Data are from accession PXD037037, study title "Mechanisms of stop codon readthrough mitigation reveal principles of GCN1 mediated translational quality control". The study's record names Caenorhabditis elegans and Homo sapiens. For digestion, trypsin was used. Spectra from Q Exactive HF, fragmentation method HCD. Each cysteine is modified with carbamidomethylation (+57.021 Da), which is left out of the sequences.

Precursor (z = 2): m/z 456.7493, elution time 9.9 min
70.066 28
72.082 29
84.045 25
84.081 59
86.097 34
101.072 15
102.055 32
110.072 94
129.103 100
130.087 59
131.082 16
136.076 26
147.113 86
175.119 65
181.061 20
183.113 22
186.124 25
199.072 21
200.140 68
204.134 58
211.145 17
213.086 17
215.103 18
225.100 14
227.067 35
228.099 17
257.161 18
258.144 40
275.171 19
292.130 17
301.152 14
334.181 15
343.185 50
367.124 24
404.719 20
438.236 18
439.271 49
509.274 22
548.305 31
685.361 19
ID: NLHSSAVGK [0.98]
Mods: none; Chemical formula: C38H65N13O13; Calculated monoisotopic mass: 911.4825 Da; Error: +1.7 ppm; Share of listed intensity explained: 58%; Protein match: MICOS complex subunit MIC60-2 (immt-2, Q9XXN2); Protein positions: 426-434; Species: Caenorhabditis elegans; Observed mass: 911.484 Da
Marked peaks:
70.066 28 n/a
72.082 29 immonium V
84.045 25 n/a
84.081 59 immonium K-NH3
86.097 34 immonium L/I
101.072 15 n/a
102.055 32 n/a
110.072 94 immonium H
129.103 100 y1-H2O
130.087 59 y1-NH3
131.082 16 n/a
136.076 26 n/a
147.113 86 y1
175.119 65 n/a
181.061 20 n/a
183.113 22 n/a
186.124 25 y2-H2O
199.072 21 n/a
200.140 68 a2
204.134 58 y2
211.145 17 n/a
213.086 17 n/a
215.103 18 n/a
225.100 14 HS internal
227.067 35 n/a
228.099 17 n/a
257.161 18 n/a
258.144 40 SAV internal
275.171 19 n/a
292.130 17 n/a
301.152 14 n/a
334.181 15 y7-H2O^2
343.185 50 y7^2
367.124 24 n/a
404.719 20 n/a
438.236 18 n/a
439.271 49 n/a
509.274 22 n/a
548.305 31 y6
685.361 19 y7